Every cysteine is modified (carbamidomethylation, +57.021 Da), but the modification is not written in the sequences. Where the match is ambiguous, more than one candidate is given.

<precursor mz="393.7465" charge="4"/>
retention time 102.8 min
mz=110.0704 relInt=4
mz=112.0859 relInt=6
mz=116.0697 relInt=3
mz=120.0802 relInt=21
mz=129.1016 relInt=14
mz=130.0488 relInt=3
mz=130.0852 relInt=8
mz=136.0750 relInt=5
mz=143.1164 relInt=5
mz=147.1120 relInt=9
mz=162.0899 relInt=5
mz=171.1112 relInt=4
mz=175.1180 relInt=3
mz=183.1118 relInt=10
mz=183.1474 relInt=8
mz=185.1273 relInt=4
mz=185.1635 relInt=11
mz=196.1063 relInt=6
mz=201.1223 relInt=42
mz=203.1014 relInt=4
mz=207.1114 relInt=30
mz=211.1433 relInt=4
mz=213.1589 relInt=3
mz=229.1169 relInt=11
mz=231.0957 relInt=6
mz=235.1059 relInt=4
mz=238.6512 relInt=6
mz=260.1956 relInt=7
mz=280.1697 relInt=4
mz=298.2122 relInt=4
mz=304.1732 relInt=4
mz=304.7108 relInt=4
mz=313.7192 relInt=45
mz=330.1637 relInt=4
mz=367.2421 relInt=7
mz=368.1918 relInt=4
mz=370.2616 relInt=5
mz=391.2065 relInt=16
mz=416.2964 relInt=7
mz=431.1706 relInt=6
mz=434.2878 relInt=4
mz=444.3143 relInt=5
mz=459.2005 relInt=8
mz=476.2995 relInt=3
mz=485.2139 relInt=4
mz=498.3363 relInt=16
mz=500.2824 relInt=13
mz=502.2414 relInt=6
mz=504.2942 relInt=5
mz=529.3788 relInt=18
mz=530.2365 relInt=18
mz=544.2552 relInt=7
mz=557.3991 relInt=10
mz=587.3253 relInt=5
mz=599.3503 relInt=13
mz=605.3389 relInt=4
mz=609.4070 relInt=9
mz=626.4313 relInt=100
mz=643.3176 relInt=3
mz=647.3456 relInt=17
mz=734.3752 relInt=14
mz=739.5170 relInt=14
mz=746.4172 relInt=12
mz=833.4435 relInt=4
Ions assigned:
* 147.1120 = y1
* 260.1956 = y2
* 416.2964 = y3
* 529.3788 = y4
* 626.4313 = y5
* 313.7192 = y5^2+
* 739.5170 = y6
* 370.2616 = y6^2+
* 235.1059 = b2
* 391.2065 = b3
* 196.1063 = b3^2+
* 504.2942 = b4
* 605.3389 = b5
* 734.3752 = b6
* 833.4435 = b7
* 129.1016 = y1-18
* 130.0852 = y1-17
* 609.4070 = y5-17
* 587.3253 = b5-18
* 207.1114 = a2
* 183.1474 = internal-LP-28
* 185.1635 = internal-VL-28
* 201.1223 = internal-EV-28
* 203.1014 = internal-TE-28
* 211.1433 = internal-LP
* 213.1589 = internal-VL
* 229.1169 = internal-EV
* 231.0957 = internal-TE
* 304.1732 = internal-FR
* 330.1637 = internal-TEV
* 367.2421 = internal-PLR
* 500.2824 = internal-RLTE
* 112.0859 = immonium R-17
* 120.0802 = immonium F
Match: SFRLTEVLPLRLK (secure)
Modifications: none; Elemental formula: C73H126N20O18; Calculated mass: 1570.9559 Da; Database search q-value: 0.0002; Residues whose order the peaks leave open: S1-F2

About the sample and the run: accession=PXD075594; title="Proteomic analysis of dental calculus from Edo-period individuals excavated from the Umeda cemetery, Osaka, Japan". Calculus (<10 mg) decalcified with EDTA (Tryps-IN protocol); EDTA supernatant and washed pellet fractions digested with trypsin and Lys-C, C18 StageTip cleanup; LC-MS/MS on Orbitrap Q Exactive Plus. Sample conditions: organism: Homo sapiens; material: dental calculus (archaeological). Digestion enzyme: trypsin. Mass spectrometer Q Exactive Plus, fragmentation HCD.